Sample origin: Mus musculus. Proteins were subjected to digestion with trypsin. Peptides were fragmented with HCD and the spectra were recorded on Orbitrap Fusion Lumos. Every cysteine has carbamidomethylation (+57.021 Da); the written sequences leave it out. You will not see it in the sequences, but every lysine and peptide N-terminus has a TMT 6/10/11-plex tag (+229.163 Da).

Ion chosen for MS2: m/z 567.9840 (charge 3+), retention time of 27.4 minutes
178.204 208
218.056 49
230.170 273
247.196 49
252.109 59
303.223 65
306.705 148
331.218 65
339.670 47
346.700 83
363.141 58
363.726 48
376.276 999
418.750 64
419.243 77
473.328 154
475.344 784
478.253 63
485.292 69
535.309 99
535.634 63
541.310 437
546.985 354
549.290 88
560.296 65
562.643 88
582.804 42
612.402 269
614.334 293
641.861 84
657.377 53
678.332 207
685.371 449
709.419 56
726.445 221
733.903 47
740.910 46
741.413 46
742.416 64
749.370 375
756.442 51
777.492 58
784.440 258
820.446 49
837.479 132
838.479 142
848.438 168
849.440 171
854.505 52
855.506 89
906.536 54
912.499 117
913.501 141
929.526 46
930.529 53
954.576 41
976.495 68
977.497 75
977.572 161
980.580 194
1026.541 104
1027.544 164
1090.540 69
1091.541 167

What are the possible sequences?
TM(+15.99)AEAVQNHVK
Confidence: 99%
Other contenders: none close

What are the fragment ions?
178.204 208 n/a
218.056 49 n/a
230.170 273 cleaved tag
247.196 49 n/a
252.109 59 internal NH
303.223 65 a1
306.705 148 y3^2
331.218 65 b1
339.670 47 n/a
346.700 83 n/a
363.141 58 n/a
363.726 48 y4^2
376.276 999 y1
418.750 64 n/a
419.243 77 y5-NH3^2
473.328 154 n/a
475.344 784 y2
478.253 63 b2
485.292 69 b3-CH4SO
535.309 99 n/a
535.634 63 n/a
541.310 437 n/a
546.985 354 n/a
549.290 88 b3
560.296 65 n/a
562.643 88 n/a
582.804 42 n/a
612.402 269 y3
614.334 293 b4-CH4SO
641.861 84 n/a
657.377 53 n/a
678.332 207 b4
685.371 449 b5-CH4SO
709.419 56 y4-NH3
726.445 221 y4
733.903 47 n/a
740.910 46 n/a
741.413 46 n/a
742.416 64 n/a
749.370 375 b5
756.442 51 n/a
777.492 58 n/a
784.440 258 b6-CH4SO
820.446 49 a6
837.479 132 y5-NH3
838.479 142 y5-NH3 13C
848.438 168 b6
849.440 171 b6 13C
854.505 52 y5
855.506 89 n/a
906.536 54 n/a
912.499 117 b7-CH4SO
913.501 141 n/a
929.526 46 n/a
930.529 53 n/a
954.576 41 n/a
976.495 68 b7
977.497 75 b7 13C
977.572 161 n/a
980.580 194 n/a
1026.541 104 b8-CH4SO
1027.544 164 n/a
1090.540 69 b8
1091.541 167 n/a

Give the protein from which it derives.
Thioredoxin reductase 2, mitochondrial (Txnrd2, Q9JLT4), residues 127 to 137.

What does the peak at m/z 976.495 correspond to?
You are looking at b7 at m/z 976.495, which corresponds to the first 7 residues (TMAEAVQ), charge 1+.